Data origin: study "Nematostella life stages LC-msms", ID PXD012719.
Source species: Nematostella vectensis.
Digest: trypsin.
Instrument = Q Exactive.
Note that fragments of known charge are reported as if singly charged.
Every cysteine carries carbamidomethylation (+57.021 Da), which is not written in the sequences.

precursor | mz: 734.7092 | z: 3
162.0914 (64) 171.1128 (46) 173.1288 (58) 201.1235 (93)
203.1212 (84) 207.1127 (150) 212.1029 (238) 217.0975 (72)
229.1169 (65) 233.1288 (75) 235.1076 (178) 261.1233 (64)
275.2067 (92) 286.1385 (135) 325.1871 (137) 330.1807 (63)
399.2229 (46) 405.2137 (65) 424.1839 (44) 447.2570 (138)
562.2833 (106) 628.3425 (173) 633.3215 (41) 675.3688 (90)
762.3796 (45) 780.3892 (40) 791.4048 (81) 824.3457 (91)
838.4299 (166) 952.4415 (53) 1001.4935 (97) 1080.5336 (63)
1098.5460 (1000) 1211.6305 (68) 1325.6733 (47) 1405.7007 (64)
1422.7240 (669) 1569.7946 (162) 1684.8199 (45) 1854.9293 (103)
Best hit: FSLGLDFPNLPYYIDGDKK [0.99]
Theoretical neutral mass: 2201.1045 Da
From protein: glutathione transferase (NEMVEDRAFT_v1g184426, A7S183)
Taxon: Nematostella vectensis
Neutral mass: 2201.106 Da
Ions assigned: internal LG = 171.1128; internal SL-CO = 173.1288; internal SL = 201.1235; a2 = 207.1127; internal PN = 212.1029; b2-H2O = 217.0975; internal LD = 229.1169; internal PY-CO = 233.1288; b2 = 235.1076; internal PY = 261.1233; y2 = 275.2067; internal GLD = 286.1385; internal PNL = 325.1871; b3-H2O = 330.1807; internal LGLD = 399.2229; b4 = 405.2137; internal PYY = 424.1839; y4 = 447.2570; y5 = 562.2833; b6 = 633.3215; y6 = 675.3688; b7-H2O = 762.3796; b7 = 780.3892; y7 = 838.4299; y8 = 1001.4935; y9-H2O = 1080.5336; y9 = 1098.5460; y10 = 1211.6305; y11 = 1325.6733; y12-NH3 = 1405.7007; y12 = 1422.7240; y13 = 1569.7946; y14 = 1684.8199; y16 = 1854.9293